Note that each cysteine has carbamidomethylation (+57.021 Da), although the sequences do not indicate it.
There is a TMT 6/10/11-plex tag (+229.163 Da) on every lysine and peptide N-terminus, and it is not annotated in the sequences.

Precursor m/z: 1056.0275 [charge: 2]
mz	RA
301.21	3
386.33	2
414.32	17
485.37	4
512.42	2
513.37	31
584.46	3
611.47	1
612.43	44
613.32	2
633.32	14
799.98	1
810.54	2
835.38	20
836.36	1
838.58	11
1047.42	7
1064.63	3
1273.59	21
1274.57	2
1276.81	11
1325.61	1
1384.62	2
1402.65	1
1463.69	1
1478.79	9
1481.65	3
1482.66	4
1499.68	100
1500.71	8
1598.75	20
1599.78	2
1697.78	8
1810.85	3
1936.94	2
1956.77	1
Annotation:
- 633.32: y5+
- 835.38: y7+ +SD
- 1047.42: y9+ +PD
- 1273.59: y11+ +PE
- 1499.68: y13+ +PE
- 1598.75: y14+ +V
- 1697.78: y15+ +V
- 1810.85: y16+ +L
- 301.21: b1+ +A
- 414.32: b2+ +L
- 513.37: b3+ +V
- 612.43: b4+ +V
- 838.58: b6+ +PE
- 1064.63: b8+ +PE
- 1276.81: b10+ +PD
- 1478.79: b12+ +SD
- 1936.94: b16+
- 1384.62: y12-H2O+
- 1481.65: y13-H2O+
- 1482.66: y13-NH3+
- 386.33: a2+
- 485.37: a3+
- 584.46: a4+
- 810.54: a6+
- 613.32: b4+ M+1
- 836.36: y7+ M+1
- 1274.57: y11+ M+1
- 1500.71: y13+ M+1
- 1599.78: y14+ M+1
Best hit: ALVVPEPEPDSDSNQER (confidence 99%)
PTMs: only the fixed ones; Formula: C86[13C]4H144N23[15N]O34; Theoretical neutral mass: 2110.0381 Da; Error: +1.1 ppm; Explained intensity: 97%; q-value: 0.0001; Order taken from the database: P5-E6, P7-E8, P9-D10, S11-D12, S13-E16

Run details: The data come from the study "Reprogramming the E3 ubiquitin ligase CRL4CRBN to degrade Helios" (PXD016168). The sample was prepared from Homo sapiens. Recorded for this sample: run type: fraction series; strain: Jurkat; material: cells; health: T-cell acute lymphoblastic leukemia cell line; time: 4 hours; tmt channels: vehicle (DMSO) x3, ALV1 1 µM, ALV2 1 µM; fraction: 8. Proteolysis was carried out with trypsin. Fragmentation: CID; instrument: Orbitrap Fusion Lumos. Fragment m/z values are accurate only to about 0.5.